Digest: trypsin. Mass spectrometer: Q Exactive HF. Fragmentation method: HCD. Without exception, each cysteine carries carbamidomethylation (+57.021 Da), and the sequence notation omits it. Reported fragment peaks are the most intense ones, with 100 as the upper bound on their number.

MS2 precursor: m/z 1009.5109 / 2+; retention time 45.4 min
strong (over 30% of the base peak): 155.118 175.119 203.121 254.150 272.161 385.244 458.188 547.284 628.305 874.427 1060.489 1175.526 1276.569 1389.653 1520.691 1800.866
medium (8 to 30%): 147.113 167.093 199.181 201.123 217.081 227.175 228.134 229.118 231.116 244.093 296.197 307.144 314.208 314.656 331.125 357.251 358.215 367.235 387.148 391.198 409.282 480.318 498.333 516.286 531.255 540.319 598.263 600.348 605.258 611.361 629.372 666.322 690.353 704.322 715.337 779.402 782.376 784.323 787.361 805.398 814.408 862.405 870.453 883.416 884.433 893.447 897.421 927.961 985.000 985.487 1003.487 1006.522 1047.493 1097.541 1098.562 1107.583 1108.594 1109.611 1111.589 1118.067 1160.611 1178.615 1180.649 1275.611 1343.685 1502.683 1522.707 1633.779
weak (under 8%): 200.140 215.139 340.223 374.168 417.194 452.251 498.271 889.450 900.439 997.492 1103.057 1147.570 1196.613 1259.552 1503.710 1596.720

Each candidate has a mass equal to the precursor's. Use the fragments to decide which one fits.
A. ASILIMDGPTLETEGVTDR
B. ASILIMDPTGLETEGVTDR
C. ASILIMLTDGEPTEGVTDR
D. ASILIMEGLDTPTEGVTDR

C, peptide ASILIMLTDGEPTEGVTDR.

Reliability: near certain, 99%
Fragment annotation: {"175.119": "y1", "391.198": "y3", "547.284": "y5", "874.427": "y8", "1003.487": "y9", "1060.489": "y10", "1175.526": "y11", "1276.569": "y12", "1389.653": "y13", "1520.691": "y14", "1633.779": "y15", "272.161": "b3", "385.244": "b4", "498.333": "b5", "629.372": "b6", "374.168": "y3-17", "1259.552": "y12-17", "1502.683": "y14-18", "254.150": "b3-18", "367.235": "b4-18", "480.318": "b5-18", "611.361": "b6-18", "357.251": "a4", "199.181": "IL-28 internal", "201.123": "SI internal", "215.139": "LT internal", "217.081": "TD internal", "227.175": "IL internal", "296.197": "SIL-18 internal", "314.208": "SIL internal", "358.215": "LIM internal"}